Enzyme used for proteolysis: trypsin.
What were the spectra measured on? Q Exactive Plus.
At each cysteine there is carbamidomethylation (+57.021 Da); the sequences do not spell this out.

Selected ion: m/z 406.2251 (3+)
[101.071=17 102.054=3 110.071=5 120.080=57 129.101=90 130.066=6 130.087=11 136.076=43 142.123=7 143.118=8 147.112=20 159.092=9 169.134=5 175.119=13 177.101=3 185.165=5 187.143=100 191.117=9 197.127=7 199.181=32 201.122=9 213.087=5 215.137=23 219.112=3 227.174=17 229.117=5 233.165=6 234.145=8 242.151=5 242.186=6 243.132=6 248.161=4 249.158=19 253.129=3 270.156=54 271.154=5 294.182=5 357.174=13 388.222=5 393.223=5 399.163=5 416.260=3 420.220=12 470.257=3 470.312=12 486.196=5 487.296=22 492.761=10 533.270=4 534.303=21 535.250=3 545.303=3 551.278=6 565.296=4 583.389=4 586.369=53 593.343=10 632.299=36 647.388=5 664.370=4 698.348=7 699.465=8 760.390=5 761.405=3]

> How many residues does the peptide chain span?
A total of 10 residues.

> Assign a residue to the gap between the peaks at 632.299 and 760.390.
They sit 128.091 apart, and that matches lysine (K) (residue mass 128.095).

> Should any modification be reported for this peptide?
Nope.

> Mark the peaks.
102.054 = immonium E | 129.101 = y1-H2O | 130.087 = y1-NH3 | 147.112 = y1 | 159.092 = immonium W | 187.143 = a2 | 197.127 = b2-H2O | 215.137 = b2 | 234.145 = y2 | 399.163 = internal PDW | 420.220 = y3 | 486.196 = internal PDWS | 492.761 = y8-H2O^2 | 535.250 = y4 | 632.299 = y5 | 760.390 = y6

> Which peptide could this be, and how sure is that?
TIELKPDWSK
ID confidence: 99%

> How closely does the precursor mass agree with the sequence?
Error +2.9 ppm vs. calculated m/z 406.2239.

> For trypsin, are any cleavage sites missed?
It has none.

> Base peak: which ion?
The signal at m/z 187.143 is annotated a2: the first 2 residues (TI), charge 1+, minus CO.

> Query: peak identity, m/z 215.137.
The peak at m/z 215.137 comes from b2, that is, the first 2 residues (TI), charge 1+.